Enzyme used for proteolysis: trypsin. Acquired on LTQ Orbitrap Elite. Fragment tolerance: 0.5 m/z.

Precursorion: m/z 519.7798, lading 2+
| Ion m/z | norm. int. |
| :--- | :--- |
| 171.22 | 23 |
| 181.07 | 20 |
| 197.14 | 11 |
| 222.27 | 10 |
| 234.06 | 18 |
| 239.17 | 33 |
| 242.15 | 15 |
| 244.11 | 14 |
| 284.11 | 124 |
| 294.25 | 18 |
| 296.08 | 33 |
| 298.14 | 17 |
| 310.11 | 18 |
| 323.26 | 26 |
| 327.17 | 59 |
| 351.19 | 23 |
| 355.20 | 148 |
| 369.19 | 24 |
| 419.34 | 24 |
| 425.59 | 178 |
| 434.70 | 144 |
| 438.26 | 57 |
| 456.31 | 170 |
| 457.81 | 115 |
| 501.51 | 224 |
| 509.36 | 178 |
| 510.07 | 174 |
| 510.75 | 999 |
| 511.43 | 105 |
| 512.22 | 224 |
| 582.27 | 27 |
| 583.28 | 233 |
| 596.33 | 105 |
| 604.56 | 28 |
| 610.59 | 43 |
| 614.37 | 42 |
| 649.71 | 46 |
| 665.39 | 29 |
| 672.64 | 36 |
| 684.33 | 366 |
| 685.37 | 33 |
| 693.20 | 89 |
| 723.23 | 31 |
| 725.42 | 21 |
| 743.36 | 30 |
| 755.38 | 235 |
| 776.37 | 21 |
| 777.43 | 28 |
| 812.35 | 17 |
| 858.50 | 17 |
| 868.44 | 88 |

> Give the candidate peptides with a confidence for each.
GLLATASEDR(+6) [99%]

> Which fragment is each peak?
{"510.75": "parent-18^2", "684.33": "y6", "755.38": "y7", "583.28": "y5", "512.22": "y4", "509.36": "b6-18", "456.31": "b5", "355.20": "b4", "434.70": "y8^2", "284.11": "b3", "596.33": "b7-18", "868.44": "y8", "327.17": "a4", "438.26": "b5-18", "614.37": "b7", "296.08": "y2", "685.37": "y6 13C", "743.36": "b8", "369.19": "y7-18^2", "171.22": "b2", "725.42": "b8-18", "858.50": "b9"}

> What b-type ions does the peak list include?
b2, b3, b4, b5, b7, b8 and b9.

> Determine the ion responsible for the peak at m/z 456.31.
It is b5 at m/z 456.31: the first 5 residues (GLLAT), charge 1+.

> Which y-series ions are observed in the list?
y2, y4, y5, y6, y7 and y8.